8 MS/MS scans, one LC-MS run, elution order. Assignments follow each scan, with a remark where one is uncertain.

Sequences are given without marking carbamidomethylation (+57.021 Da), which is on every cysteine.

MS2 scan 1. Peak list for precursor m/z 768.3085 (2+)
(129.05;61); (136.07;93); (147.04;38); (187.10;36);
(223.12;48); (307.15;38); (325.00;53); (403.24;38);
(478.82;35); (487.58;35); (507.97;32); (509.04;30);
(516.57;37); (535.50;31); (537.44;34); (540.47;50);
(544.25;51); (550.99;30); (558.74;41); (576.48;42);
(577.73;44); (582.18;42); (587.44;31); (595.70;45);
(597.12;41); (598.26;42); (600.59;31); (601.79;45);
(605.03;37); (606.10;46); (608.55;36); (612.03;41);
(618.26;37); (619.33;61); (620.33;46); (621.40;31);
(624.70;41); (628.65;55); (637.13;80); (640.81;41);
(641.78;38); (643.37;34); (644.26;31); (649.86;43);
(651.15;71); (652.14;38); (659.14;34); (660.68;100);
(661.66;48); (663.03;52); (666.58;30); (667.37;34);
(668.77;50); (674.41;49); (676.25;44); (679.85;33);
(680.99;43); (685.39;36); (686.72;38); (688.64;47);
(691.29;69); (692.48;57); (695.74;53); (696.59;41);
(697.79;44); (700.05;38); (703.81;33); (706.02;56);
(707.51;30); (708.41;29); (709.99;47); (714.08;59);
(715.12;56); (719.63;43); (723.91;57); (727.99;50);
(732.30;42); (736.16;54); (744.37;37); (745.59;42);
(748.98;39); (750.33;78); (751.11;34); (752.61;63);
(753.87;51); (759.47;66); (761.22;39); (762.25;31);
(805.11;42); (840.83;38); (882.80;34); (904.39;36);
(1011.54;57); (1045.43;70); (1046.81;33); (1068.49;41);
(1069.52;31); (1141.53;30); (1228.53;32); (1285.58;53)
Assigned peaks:
147.04 → y1
1011.54 → y9
1068.49 → y10
1228.53 → y11
1285.58 → y12
643.37 → y12 2+
582.18 → b6
223.12 → a2
759.47 → precursor-H2O 2+
1069.52 → y10 isotope
Putative IDs:
1. YSGCGGN(+0.98)ENNFTSK, probability 30%
2. YSGCGGNENN(+0.98)FTSK, probability 20%
3. YSGCGGNEN(+0.98)NFTSK, probability 10%
Localization is not certain.
Observed mass: 1534.602 Da

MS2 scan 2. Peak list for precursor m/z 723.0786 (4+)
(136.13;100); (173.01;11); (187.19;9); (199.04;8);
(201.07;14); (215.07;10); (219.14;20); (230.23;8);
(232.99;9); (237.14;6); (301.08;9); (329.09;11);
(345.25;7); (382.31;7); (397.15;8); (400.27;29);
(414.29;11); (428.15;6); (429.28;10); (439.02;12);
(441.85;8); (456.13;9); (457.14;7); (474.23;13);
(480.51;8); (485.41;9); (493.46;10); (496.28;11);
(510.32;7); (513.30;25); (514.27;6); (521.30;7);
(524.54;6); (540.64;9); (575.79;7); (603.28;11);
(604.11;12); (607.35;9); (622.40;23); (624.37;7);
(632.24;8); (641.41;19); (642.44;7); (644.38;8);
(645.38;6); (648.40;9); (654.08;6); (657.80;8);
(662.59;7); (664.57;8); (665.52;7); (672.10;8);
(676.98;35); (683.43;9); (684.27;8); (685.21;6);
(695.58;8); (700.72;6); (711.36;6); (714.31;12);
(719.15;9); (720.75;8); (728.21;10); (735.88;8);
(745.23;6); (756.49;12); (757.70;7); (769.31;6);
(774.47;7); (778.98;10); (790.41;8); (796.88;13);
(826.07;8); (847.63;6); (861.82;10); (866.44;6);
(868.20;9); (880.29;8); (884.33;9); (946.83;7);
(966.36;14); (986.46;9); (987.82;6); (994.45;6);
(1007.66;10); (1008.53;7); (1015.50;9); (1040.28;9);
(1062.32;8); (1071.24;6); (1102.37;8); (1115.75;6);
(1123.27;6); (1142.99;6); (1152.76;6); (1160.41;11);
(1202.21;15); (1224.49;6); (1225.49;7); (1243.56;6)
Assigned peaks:
219.14 → y2
1102.37 → y10
215.07 → b2
329.09 → b3
400.27 → b4
513.30 → b5
641.41 → b6
728.21 → b7
986.46 → b10
1243.56 → b12
1160.41 → b22 2+
496.28 → b5-NH3
624.37 → b6-NH3
711.36 → b7-NH3
1225.49 → b12-H2O
1202.21 → b23-H2O 2+
187.19 → a2
301.08 → a3
136.13 → immonium Y
514.27 → b5 isotope
642.44 → b6 isotope
Putative IDs:
1. VDNALQSGNSQESVTEQDSKDSTYSLS, probability 99%
Calculated monoisotopic mass: 2888.2795 Da | Error: +2.0 ppm | Observed mass: 2888.285 Da | Stretches of unproven order: V1-D2, G8-S10, Q11-E12, S13-Q17, D18-S22, T23-S25, L26-S27

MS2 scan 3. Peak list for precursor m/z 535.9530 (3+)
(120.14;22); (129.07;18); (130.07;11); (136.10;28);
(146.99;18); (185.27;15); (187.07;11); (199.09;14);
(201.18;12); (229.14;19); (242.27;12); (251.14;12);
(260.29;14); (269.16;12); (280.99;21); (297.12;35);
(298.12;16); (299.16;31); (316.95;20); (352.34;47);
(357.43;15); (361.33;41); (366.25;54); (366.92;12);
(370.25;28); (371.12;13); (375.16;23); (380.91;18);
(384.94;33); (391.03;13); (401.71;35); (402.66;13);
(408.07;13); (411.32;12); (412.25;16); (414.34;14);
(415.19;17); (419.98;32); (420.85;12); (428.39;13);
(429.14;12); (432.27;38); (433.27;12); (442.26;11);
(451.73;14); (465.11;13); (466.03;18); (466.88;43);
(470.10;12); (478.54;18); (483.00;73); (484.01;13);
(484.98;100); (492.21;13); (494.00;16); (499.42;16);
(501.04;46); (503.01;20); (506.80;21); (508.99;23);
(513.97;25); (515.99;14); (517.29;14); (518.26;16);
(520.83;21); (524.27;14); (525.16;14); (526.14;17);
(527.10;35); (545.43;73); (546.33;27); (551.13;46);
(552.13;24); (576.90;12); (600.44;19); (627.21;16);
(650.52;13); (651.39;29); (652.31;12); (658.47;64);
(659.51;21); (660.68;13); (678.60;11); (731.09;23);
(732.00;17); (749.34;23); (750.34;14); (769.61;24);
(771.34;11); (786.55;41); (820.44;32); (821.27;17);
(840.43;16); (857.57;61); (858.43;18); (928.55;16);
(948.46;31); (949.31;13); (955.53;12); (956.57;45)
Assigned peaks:
260.29 → y2
361.33 → y3
432.27 → y4
545.43 → y5
658.47 → y6
786.55 → y7
857.57 → y8
551.13 → b5
749.34 → b7
375.16 → b7 2+
820.44 → b8
948.46 → b9
414.34 → y4-H2O
401.71 → b8-H2O 2+
433.27 → y4 isotope
546.33 → y5 isotope
659.51 → y6 isotope
750.34 → b7 isotope
821.27 → b8 isotope
858.43 → y8 isotope
949.31 → b9 isotope
Putative IDs:
1. (+27.99)-AGPHCPTAQLIATLK, probability 75%
Observed mass: 1604.837 Da

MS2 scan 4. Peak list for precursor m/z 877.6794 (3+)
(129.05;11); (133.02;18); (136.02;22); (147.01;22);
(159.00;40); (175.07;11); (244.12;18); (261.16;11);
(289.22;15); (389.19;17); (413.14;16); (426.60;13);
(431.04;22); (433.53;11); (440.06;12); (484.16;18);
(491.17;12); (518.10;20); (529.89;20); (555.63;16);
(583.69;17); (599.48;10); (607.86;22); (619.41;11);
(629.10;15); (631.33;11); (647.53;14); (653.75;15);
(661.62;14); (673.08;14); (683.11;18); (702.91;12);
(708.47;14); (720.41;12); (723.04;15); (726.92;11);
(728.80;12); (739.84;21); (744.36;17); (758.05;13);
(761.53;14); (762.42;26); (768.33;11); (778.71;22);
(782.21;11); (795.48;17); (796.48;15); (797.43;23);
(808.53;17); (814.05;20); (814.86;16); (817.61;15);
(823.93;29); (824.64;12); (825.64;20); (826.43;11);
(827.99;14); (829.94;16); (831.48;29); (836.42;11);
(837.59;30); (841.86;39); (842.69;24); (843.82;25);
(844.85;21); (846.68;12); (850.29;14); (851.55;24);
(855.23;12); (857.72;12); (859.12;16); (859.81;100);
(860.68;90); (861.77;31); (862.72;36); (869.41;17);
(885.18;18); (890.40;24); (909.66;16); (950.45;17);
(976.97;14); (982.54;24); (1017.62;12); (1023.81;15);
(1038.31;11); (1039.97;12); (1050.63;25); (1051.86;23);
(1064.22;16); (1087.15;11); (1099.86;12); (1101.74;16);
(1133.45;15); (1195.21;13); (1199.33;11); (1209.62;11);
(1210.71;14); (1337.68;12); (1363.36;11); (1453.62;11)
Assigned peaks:
147.01 → y1
389.19 → y3
762.42 → y6
890.40 → y7
1050.63 → y8
825.64 → y13 2+
982.54 → b7
1337.68 → b10
726.92 → b11 2+
744.36 → y6-H2O
413.14 → b3-H2O
862.72 → b13-H2O 2+
159.00 → immonium W
Putative IDs:
1. (+27.99)-DTWVEHWPEEDECQDEENQK, probability 80%
Observed mass: 2630.016 Da

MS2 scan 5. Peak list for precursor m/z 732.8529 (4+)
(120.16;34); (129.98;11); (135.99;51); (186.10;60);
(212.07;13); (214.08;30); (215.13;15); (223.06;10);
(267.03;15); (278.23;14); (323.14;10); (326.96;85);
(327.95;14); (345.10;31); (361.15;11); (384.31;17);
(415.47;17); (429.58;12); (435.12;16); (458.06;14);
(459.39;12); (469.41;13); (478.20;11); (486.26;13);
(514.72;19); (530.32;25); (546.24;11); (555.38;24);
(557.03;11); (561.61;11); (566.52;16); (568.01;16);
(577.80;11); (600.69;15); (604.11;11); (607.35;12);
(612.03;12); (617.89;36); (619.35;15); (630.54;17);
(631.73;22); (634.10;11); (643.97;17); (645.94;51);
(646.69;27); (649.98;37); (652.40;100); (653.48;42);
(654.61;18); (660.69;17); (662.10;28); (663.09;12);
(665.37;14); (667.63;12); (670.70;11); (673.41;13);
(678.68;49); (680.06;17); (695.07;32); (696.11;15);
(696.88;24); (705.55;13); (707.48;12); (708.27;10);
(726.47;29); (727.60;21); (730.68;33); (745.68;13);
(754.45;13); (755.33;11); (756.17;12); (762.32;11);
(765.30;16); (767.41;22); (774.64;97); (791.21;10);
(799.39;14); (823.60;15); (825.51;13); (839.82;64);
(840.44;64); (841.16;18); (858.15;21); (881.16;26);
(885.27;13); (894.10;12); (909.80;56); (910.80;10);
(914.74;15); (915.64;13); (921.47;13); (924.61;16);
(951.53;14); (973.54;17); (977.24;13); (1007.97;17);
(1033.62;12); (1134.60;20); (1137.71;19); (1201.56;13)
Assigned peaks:
555.38 → y5
652.40 → y6
326.96 → y6 2+
767.41 → y7
384.31 → y7 2+
643.97 → y11 2+
894.10 → y16 2+
951.53 → y17 2+
1137.71 → y21 2+
214.08 → b2
1007.97 → b18 2+
186.10 → a2
345.10 → b3 or y3
120.16 → immonium F
135.99 → immonium Y
653.48 → y6 isotope
Putative IDs:
1. NVMYFNGNSDASTIKEN(+0.98)QFDPPIVAR, probability 30%
2. NVMYFN(+0.98)GNSDASTIKENQFDPPIVAR, probability 20%
3. N(+0.98)VMYFNGNSDASTIKENQFDPPIVAR, probability 15%
4. NVMYFNGNSDASTIKENQ(+0.98)FDPPIVAR, probability 15%
Localization is not certain.
Observed mass: 2927.382 Da

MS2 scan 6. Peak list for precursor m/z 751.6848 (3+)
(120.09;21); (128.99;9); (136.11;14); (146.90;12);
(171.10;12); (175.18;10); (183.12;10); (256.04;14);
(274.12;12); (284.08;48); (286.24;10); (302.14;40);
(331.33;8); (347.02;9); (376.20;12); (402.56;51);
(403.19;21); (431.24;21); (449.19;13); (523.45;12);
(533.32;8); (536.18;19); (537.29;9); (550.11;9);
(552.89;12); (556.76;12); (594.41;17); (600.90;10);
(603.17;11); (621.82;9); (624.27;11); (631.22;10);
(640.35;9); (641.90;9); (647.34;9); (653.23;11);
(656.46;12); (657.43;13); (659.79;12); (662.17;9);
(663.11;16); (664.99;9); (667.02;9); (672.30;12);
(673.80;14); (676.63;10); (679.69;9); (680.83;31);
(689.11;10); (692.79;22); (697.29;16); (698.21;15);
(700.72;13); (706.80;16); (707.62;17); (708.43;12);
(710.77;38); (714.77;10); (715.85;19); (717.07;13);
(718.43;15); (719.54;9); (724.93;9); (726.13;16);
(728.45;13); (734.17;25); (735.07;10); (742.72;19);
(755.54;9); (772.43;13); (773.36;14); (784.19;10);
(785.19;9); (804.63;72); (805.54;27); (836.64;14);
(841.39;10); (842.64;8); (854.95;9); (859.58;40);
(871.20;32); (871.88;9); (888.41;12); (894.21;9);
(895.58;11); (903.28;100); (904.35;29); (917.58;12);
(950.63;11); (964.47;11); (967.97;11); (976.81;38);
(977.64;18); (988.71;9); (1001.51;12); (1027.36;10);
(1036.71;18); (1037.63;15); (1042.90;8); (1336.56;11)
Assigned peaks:
376.20 → y3
523.45 → y4
594.41 → y5
707.62 → y6
804.63 → y7
917.58 → y8
988.71 → y9
656.46 → y12 2+
859.58 → y15 2+
903.28 → y16 2+
976.81 → y17 2+
1027.36 → y18 2+
302.14 → b3
449.19 → b4
536.18 → b5
1336.56 → b12
183.12 → b2-H2O
284.08 → b3-H2O
431.24 → b4-H2O
274.12 → a3
120.09 → immonium F
537.29 → b5 isotope
805.54 → y7 isotope
Putative IDs:
1. (+27.99)-GDTFSCM(+15.99)VGHEALPLAFTQK, probability 85%
Calculated monoisotopic mass: 2252.0242 Da | Error: +3.7 ppm | Protein match: Immunoglobulin heavy constant alpha 1 (IGHA1, P01876) | Observed mass: 2252.033 Da | Stretches of unproven order: G1-D2, C6-V8, G9-E11, T18-K20

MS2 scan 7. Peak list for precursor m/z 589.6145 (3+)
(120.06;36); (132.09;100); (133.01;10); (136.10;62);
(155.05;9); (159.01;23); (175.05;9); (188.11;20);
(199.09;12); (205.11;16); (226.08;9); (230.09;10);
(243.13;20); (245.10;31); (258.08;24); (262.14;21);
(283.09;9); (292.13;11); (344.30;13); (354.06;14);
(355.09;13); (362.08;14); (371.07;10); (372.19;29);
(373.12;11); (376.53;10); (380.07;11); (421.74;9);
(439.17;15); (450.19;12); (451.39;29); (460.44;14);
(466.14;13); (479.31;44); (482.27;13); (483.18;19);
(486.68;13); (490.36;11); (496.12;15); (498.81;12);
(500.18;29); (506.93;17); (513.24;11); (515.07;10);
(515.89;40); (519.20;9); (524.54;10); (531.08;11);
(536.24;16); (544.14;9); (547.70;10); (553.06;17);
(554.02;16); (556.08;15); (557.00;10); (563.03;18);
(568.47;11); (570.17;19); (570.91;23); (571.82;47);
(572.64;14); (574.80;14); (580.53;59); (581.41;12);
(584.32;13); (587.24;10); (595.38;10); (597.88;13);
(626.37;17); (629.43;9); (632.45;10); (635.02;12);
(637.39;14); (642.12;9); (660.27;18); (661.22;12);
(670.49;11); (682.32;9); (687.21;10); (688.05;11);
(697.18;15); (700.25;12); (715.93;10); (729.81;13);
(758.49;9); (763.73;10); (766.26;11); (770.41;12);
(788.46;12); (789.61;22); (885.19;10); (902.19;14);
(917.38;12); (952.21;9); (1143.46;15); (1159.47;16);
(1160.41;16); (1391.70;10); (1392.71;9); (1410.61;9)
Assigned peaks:
132.09 → y1
245.10 → y2
258.08 → b2
371.07 → b3
500.18 → b4
660.27 → b5
515.89 → b8 2+
1159.47 → b9
580.53 → b9 2+
483.18 → b4-NH3
230.09 → a2
136.10 → immonium Y
Putative IDs:
1. QEIECQNQEYSLLL, probability 99%
Calculated monoisotopic mass: 1765.8193 Da | Error: +1.4 ppm | Protein match: Keratin, type I cytoskeletal 9 (KRT9, P35527) | Observed mass: 1765.822 Da | Stretches of unproven order: Q1-E2, Q6-Q8, Y10-L12

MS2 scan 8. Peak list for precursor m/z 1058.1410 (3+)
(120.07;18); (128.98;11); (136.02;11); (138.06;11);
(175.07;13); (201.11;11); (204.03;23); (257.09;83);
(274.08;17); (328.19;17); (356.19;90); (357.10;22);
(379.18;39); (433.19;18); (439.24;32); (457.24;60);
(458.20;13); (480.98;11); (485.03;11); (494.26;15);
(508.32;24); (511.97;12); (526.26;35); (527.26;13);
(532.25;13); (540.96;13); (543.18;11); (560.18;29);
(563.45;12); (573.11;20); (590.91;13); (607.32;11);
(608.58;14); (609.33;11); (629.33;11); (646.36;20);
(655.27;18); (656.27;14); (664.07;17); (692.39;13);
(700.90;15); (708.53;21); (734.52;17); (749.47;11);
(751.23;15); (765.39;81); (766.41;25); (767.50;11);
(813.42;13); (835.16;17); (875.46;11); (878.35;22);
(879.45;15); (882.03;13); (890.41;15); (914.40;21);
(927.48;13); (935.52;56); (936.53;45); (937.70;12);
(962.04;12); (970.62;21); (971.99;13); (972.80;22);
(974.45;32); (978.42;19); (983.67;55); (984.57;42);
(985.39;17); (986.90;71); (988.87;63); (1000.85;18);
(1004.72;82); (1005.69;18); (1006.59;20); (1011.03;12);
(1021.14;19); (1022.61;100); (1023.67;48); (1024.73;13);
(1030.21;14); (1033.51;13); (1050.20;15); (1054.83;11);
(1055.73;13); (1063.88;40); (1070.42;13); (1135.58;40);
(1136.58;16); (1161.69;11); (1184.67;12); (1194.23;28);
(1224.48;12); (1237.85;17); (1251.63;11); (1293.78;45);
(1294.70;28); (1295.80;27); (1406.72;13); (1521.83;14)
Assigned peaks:
175.07 → y1
379.18 → y3
494.26 → y4
607.32 → y5
765.39 → y7
878.35 → y8
935.52 → y9
1022.61 → y10
511.97 → y10 2+
1135.58 → y11
1293.78 → y13
1406.72 → y14
1521.83 → y15
835.16 → y16 2+
983.67 → y19 2+
1063.88 → y20 2+
257.09 → b2
356.19 → b3
457.24 → b4
439.24 → b4-H2O
526.26 → b5-H2O
655.27 → b6-H2O
914.40 → b9-H2O
328.19 → a3
120.07 → immonium F
357.10 → b3 isotope
458.20 → b4 isotope
527.26 → b5-H2O isotope
766.41 → y7 isotope
879.45 → y8 isotope
1023.67 → y10 isotope
1136.58 → y11 isotope
1294.70 → y13 isotope
Putative IDs:
1. (+27.99)-EVVTSEDGSDCPEAM(+15.99)DLGTLSGIGTLDGFR, probability 80%
2. (+27.99)-EVVTSEDGSDCP(+15.99)EAMDLGTLSGIGTLDGFR, probability 5%
Localization is not certain.
Protein match: Fibrinogen alpha chain (FGA, P02671) | Observed mass: 3171.401 Da

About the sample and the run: The analysed material came from Homo sapiens. The sample: material: neuron-derived exosomes from blood plasma; extract: L1CAM immunocapture, S-trap tryptic digest. The peptides come from proteins digested with trypsin. Acquisition details: instrument Orbitrap Fusion, fragmentation HCD. Fragment tolerance: 0.5 m/z.